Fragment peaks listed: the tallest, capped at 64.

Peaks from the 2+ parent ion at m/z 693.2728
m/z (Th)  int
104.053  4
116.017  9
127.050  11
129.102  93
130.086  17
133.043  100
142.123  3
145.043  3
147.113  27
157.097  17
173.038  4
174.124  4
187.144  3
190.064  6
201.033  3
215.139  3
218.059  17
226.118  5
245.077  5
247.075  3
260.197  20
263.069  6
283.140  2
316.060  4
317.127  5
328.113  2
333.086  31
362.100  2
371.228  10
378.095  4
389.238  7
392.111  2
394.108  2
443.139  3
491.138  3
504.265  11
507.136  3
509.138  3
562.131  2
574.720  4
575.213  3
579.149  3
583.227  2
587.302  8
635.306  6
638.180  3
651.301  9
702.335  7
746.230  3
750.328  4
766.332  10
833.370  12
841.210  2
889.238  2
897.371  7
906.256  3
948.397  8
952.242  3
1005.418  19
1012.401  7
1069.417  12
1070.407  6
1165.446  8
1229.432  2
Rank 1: GVC[Carbamidomethyl]GDMDM[Oxidation]DEIK (weak); else GVC[Carbamidomethyl]GDM[Oxidation]DMDEIK (weak)
These differ only in where the modification sits.
Precursor neutral mass: 1384.531 Da
What each peak is for the leading candidate:
- 104.053: immonium M
- 129.102: a2
- 130.086: y1-NH3
- 133.043: immonium C(cam)
- 147.113: y1
- 157.097: b2
- 190.064: int C[Carbamidomethyl]G-CO
- 218.059: int C[Carbamidomethyl]G
- 245.077: int DE
- 247.075: int DM
- 260.197: y2
- 263.069: int DM[Oxidation]
- 317.127: b3
- 333.086: int C[Carbamidomethyl]GD
- 362.100: int DMD
- 371.228: y3-H2O
- 378.095: int DM[Oxidation]D
- 389.238: y3
- 392.111: int M[Oxidation]DE
- 394.108: int MDM[Oxidation]
- 504.265: y4
- 507.136: int DM[Oxidation]DE
- 509.138: int DMDM[Oxidation]
- 587.302: y5-CH4SO
- 651.301: y5
- 702.335: y6-CH4SO
- 766.332: y6
- 833.370: y7-CH4SO
- 897.371: y7
- 948.397: y8-CH4SO
- 1005.418: y9-CH4SO
- 1012.401: y8
- 1069.417: y9
- 1165.446: y10-CH4SO

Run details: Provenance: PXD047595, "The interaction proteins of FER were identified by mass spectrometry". Taxonomy: Arabidopsis thaliana. Enzyme: trypsin. For these measurements the instrument was Q Exactive Plus and fragmentation was done by HCD.